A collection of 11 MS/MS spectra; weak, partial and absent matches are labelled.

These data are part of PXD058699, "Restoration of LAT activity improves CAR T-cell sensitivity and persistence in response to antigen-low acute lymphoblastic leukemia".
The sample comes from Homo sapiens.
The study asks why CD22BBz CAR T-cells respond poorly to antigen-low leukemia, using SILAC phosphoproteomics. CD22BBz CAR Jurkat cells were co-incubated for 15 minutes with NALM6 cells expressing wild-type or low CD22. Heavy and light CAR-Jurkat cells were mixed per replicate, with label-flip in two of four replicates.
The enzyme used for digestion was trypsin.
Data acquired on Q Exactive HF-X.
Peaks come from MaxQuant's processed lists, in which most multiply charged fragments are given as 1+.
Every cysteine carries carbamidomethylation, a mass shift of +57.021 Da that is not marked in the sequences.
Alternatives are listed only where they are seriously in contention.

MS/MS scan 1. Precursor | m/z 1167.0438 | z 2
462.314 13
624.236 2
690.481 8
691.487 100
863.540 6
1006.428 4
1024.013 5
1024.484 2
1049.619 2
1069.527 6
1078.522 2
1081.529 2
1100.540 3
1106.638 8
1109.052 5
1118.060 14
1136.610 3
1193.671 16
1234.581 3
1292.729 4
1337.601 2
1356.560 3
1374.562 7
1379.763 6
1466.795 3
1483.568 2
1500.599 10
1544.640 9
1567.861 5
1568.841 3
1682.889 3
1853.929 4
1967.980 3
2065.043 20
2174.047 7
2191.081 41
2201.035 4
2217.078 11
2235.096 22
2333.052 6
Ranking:
1) TS[Phospho]PNGNDTSSVSGWGDPK[Label:2H(4)]PALR[Label:13C(6)] 70%
2) T[Phospho]SPNGNDTSSVSGWGDPK[Label:2H(4)]PALR[Label:13C(6)] 25%
The site of the modification is ambiguous.
Annotated peaks for the leading candidate:
462.31: y4
691.49: y6
863.54: y8
1024.01: y20-H2O 2+
1049.62: y9
1106.64: y10
1118.06: parent-H3PO4 2+
1193.67: y11
1292.73: y12
1379.76: y13
1466.80: y14
1544.64: b16-H3PO4
1567.86: y15
1682.89: y16
1853.93: y18
1967.98: y19
2065.04: y20

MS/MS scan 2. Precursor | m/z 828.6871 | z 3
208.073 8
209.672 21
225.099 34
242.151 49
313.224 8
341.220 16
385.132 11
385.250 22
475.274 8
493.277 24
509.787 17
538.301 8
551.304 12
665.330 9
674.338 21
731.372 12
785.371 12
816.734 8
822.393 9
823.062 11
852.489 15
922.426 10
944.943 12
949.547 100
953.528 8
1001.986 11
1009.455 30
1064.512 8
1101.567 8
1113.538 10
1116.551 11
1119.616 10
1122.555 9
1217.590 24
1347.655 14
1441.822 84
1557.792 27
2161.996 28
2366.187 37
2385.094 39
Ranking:
1) SHCLS[Phospho]EGATNPQISHSNSMQGR[Label:13C(6)] 65%
2) SHCLSEGAT[Phospho]NPQISHSNSMQGR[Label:13C(6)] 25%
The site of the modification is ambiguous.
Annotated peaks for the leading candidate:
225.10: b2
385.13: b3
665.33: y12-H2O 2+
674.34: y12 2+
785.37: y7
922.43: y8
944.94: y18-H3PO4 2+
1009.46: y9
1122.56: y10
1347.66: y12
2162.00: y20-H3PO4

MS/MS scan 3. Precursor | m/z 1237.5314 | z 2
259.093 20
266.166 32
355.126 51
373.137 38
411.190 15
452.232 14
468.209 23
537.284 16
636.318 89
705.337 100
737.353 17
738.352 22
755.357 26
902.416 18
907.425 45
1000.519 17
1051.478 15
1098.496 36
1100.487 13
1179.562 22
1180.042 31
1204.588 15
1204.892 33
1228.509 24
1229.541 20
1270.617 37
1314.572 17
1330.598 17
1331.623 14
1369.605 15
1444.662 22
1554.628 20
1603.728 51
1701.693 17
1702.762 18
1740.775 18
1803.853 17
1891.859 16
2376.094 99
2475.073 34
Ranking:
1) EENLSTVEEETDYK[Label:2H(4)]S[Phospho]PSADDK[Label:2H(4)] 98%
Modifications: a SILAC label on K14, phosphorylation on S15 and a SILAC label on K21; Elemental formula: C98H145[2H]8N24O48P; Mass error: -1.1 ppm; Share of listed intensity explained: 53%; Cleavages seen: 9 of 20
Annotated peaks:
259.09: b2
266.17: y2
355.13: b3-H2O
373.14: b3
452.23: y4
468.21: b4-H2O
636.32: y6
705.34: y7-H3PO4
755.36: b7-H2O
902.42: b8
1000.52: y9-H3PO4
1051.48: y18 2+
1098.50: y9
1314.57: y11
1554.63: y13-H2O
1603.73: y14-H3PO4
1701.69: y14
1740.78: b15-H3PO4
1803.85: y16-H3PO4

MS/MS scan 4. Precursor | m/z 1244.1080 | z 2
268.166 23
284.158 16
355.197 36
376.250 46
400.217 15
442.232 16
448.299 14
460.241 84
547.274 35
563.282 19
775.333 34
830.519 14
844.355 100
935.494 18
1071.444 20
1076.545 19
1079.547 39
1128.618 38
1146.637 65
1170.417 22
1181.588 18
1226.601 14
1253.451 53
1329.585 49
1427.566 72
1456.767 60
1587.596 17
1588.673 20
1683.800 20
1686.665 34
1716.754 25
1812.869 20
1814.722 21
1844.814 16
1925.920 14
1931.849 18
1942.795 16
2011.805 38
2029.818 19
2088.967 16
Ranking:
1) TAVQYIESSDSEEIETSELPQK[Label:2H(4)] 60%
Annotated peaks:
376.25: y3
400.22: b4
563.28: b5
935.49: y8

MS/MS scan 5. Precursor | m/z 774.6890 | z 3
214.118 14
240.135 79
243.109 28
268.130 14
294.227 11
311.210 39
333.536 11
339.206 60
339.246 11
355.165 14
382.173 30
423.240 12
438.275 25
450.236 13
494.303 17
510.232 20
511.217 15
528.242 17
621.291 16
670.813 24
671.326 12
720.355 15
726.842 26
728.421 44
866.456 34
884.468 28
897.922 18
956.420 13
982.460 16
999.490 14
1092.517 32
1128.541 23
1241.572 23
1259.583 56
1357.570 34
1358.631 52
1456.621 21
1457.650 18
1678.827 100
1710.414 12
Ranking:
1) EGVNQPAAVVMEDSS[Phospho]PHEALR[Label:13C(6)] 75%
2) EGVNQPAAVVMEDS[Phospho]SPHEALR[Label:13C(6)] 10%
The site of the modification is ambiguous.
Annotated peaks for the leading candidate:
214.12: int VN
240.14: int PAA
243.11: int NQ
268.13: b3-H2O
294.23: y2
339.21: int PAAV
382.17: b4-H2O
438.28: int PAAVV
494.30: y4
510.23: b5-H2O
511.22: b5-NH3
528.24: b5
728.42: y6
866.46: b9
884.47: y8-H3PO4
897.92: y16 2+
982.46: y8
999.49: y9-H3PO4
1128.54: y10-H3PO4
1259.58: y11-H3PO4
1357.57: y11
1358.63: y12-H3PO4
1456.62: y12

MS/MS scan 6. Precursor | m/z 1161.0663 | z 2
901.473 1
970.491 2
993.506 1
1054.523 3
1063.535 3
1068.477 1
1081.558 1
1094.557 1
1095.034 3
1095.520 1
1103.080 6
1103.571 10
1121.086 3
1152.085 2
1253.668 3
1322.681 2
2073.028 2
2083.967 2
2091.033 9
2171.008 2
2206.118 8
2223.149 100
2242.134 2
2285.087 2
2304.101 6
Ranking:
1) SILQEENR[Label:13C(6)]R[Label:13C(6)]DS[Phospho]WSYINSK[Label:2H(4)] 55%
Annotated peaks:
901.47: y7
970.49: y8-H3PO4
993.51: b16-H3PO4 2+
1068.48: y8
1253.67: b10
1322.68: b11-H3PO4
2073.03: b17-H3PO4
2083.97: b16
2171.01: b17

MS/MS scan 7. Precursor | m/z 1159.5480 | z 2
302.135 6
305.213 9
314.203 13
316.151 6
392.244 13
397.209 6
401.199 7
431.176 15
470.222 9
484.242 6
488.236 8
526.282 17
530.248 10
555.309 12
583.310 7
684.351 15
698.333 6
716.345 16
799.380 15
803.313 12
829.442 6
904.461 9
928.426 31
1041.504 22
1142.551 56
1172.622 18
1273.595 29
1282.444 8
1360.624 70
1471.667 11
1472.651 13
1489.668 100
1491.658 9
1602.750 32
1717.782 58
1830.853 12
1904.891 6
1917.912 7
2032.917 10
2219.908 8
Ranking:
1) SVVDSLDIESMTIEDEYSGPK[Label:2H(4)] 99%
Modifications: a SILAC label on K21; Elemental formula: C98H152[2H]4N22O40S; Mass error: -0.3 ppm; Share of listed intensity explained: 82%; Cleavages seen: 16 of 20; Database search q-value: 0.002
Annotated peaks:
302.14: int VDS
305.21: y3
316.15: int DSL
392.24: y4
401.20: b4
431.18: int DSLD
470.22: b5-H2O
488.24: b5
555.31: y5
583.31: b6-H2O
684.35: y6
698.33: b7-H2O
716.35: b7
799.38: y7
928.43: y8
1041.50: y9
1142.55: y10
1273.60: y11
1360.62: y12
1471.67: y13-H2O
1472.65: y13-NH3
1489.67: y13
1602.75: y14
1717.78: y15
1830.85: y16
1917.91: y17
2032.92: y18

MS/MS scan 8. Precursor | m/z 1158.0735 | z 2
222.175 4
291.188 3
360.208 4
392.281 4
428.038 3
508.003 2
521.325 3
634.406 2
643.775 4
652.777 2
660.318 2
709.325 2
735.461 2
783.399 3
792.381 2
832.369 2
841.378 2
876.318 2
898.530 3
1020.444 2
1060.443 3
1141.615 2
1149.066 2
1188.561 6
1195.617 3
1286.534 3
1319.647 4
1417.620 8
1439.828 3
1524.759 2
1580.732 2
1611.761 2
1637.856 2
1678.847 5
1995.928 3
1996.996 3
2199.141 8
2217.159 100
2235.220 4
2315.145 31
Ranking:
1) R[Label:13C(6)]QS[Phospho]SESDIESVIYTIEAVAK[Label:2H(4)] 65%
2) R[Label:13C(6)]QSSES[Phospho]DIESVIYTIEAVAK[Label:2H(4)] 15%
3) R[Label:13C(6)]QSS[Phospho]ESDIESVIYTIEAVAK[Label:2H(4)] 15%
The site of the modification is ambiguous.
Annotated peaks for the leading candidate:
222.18: y2
291.19: b2
360.21: b3-H3PO4
392.28: y4
521.33: y5
634.41: y6
643.78: b11-H2O 2+
652.78: b11 2+
709.33: b12 2+
735.46: y7
792.38: b14-H3PO4 2+
832.37: b14-H2O 2+
841.38: b14 2+
876.32: b7
898.53: y8
1149.07: parent-H2O 2+
1286.53: b11-H2O
1319.65: b12-H3PO4
1417.62: b12
1439.83: y13
2315.15: parent

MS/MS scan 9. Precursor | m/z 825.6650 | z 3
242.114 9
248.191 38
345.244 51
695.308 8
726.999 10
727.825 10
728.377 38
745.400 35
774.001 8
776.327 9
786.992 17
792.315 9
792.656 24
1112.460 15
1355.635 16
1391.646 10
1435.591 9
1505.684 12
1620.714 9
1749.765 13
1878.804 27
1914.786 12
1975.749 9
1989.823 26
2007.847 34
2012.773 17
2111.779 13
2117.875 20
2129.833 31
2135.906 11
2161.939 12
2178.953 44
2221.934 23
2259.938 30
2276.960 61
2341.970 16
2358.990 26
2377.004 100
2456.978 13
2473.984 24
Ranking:
1) GPSQEEEDNHSDEEDR[Label:13C(6)]AS[Phospho]EPK[Label:2H(4)] 60%
2) GPSQEEEDNHS[Phospho]DEEDR[Label:13C(6)]ASEPK[Label:2H(4)] 30%
The site of the modification is ambiguous.
Annotated peaks for the leading candidate:
242.11: b3
248.19: y2
1391.65: y12-H3PO4
1505.68: y13-H3PO4
1620.71: y14-H3PO4
1749.77: y15-H3PO4
1878.80: y16-H3PO4
2007.85: y17-H3PO4
2129.83: b19-H3PO4
2135.91: y18-H3PO4

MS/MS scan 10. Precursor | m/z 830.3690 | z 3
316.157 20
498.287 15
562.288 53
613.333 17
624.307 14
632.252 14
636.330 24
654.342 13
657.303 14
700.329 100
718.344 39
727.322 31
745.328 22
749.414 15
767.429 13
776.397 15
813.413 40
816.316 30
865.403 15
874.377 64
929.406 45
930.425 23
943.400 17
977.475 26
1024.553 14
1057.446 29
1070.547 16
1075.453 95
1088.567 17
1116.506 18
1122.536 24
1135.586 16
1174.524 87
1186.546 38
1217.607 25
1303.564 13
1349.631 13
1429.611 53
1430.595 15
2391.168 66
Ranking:
1) R[Label:13C(6)]S[Phospho]SAGSLESNVEGSIISS[Phospho]PHM[Oxidation]R[Label:13C(6)] 40%
2) R[Label:13C(6)]SS[Phospho]AGSLESNVEGSIISS[Phospho]PHM[Oxidation]R[Label:13C(6)] 40%
3) R[Label:13C(6)]SSAGS[Phospho]LESNVEGSIISS[Phospho]PHM[Oxidation]R[Label:13C(6)] 10%
The site of the modification is ambiguous.
Annotated peaks for the leading candidate:
316.16: y5-H3PO4 2+
498.29: y4-CH4SO
562.29: y4
632.25: b6
718.34: y6-H3PO4
727.32: b7-H2O
745.33: b7
776.40: b8-H3PO4
816.32: y6
865.40: y7-CH4SO
874.38: b8
929.41: y7
943.40: b9-H2O
977.48: b10-H3PO4
1057.45: b10-H2O
1075.45: b10
1088.57: y10-H3PO4
1122.54: y10-CH4SO
1174.52: b11
1186.55: y10
1217.61: y11-H3PO4
1303.56: b12
1349.63: b14-H3PO4
1429.61: b14-H2O
1430.60: b14-NH3

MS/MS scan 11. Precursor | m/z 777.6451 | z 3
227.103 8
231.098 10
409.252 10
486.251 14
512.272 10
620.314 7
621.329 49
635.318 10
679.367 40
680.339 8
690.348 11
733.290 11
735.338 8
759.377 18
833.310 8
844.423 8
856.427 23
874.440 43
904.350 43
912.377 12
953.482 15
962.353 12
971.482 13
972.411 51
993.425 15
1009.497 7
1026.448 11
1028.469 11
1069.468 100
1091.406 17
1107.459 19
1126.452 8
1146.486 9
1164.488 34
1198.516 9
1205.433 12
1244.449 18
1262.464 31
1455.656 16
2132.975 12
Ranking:
1) TEAR[Label:13C(6)]S[Phospho]SDEENGPPSS[Phospho]PDLDR[Label:13C(6)] 50%
2) TEAR[Label:13C(6)]SS[Phospho]DEENGPPSS[Phospho]PDLDR[Label:13C(6)] 40%
The site of the modification is ambiguous.
Annotated peaks for the leading candidate:
231.10: b2
409.25: y3
486.25: y9-H3PO4 2+
620.31: b6-H3PO4
621.33: y5
690.35: y6-H3PO4
735.34: b7-H3PO4
833.31: b7
874.44: y8-H3PO4
962.35: b8
971.48: y9-H3PO4
972.41: y8
993.43: b9-H3PO4
1069.47: y9
1091.41: b9
1107.46: b10-H3PO4
1164.49: b11-H3PO4
1205.43: b10
1244.45: b11-H2O
1262.46: b11